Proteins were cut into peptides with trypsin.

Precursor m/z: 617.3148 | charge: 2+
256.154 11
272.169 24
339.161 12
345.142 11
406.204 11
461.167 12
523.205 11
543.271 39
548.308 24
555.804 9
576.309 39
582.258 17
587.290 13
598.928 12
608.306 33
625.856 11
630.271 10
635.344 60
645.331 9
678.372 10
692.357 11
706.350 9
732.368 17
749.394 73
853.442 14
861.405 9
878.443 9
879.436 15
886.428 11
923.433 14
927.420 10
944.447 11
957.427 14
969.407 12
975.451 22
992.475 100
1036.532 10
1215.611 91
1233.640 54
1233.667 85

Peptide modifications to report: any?
Nope.

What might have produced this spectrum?
QLNENSYIPR, high, 99%

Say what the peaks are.
- y2, 272.169
- b3-NH3, 339.161
- b5-NH3, 582.258
- p-H2O 2+, 608.306
- y5, 635.344
- y6-NH3, 732.368
- y6, 749.394
- y7-NH3, 861.405
- y7, 878.443
- b8-H2O, 944.447
- y8-NH3, 975.451
- y8, 992.475